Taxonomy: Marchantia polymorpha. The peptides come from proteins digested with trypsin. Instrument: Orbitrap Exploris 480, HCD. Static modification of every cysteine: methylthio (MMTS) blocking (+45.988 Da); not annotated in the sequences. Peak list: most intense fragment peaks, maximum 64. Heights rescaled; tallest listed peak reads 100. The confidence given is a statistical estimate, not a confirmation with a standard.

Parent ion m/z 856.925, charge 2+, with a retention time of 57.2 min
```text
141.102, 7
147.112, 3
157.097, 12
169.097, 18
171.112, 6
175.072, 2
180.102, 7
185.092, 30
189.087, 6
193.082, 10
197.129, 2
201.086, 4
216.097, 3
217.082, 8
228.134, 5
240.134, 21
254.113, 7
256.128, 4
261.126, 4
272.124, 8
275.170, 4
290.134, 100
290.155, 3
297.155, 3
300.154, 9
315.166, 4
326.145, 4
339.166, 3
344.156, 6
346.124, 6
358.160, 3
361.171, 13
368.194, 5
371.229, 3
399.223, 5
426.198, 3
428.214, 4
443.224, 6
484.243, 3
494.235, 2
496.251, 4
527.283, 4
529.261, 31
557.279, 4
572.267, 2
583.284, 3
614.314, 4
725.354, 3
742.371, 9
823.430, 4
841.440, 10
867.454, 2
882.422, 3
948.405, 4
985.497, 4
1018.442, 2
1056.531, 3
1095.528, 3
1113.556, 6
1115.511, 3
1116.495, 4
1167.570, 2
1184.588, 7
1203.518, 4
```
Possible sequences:
#1 VAEVQSQVSGAGAPAAPSS (prob. 0.99)
Calculated monoisotopic mass: 1711.8377 Da
Share of listed intensity explained: 77%
Bond coverage: 14 of 18
Organism: Marchantia polymorpha
Observed mass: 1711.835 Da
Assigned peaks: {"int(AP-CO)": 141.10, "int(PS-CO)": 157.10, "int(AP)": 169.10, "b2": 171.11, "y2-H2O": 175.07, "int(PS)": 185.09, "y2": 193.08, "int(AE)": 201.09, "int(QS)": 216.10, "int(VQ)": 228.13, "int(APA)": 240.13, "int(APS)": 256.13, "y3-H2O": 272.12, "y3": 290.13, "int(AGAP)": 297.16, "b3": 300.15, "int(VQS)": 315.17, "int(QSQ-H2O)": 326.15, "int(QSQ)": 344.16, "y4": 361.17, "a4": 371.23, "b4": 399.22, "int(AEVQ)": 428.21, "int(VQSQ)": 443.22, "b5": 527.28, "y6": 529.26, "b6": 614.31, "b7": 742.37, "b8-H2O": 823.43, "b8": 841.44, "b10": 985.50, "b11": 1056.53, "b12": 1113.56, "b13-NH3": 1167.57, "b13": 1184.59}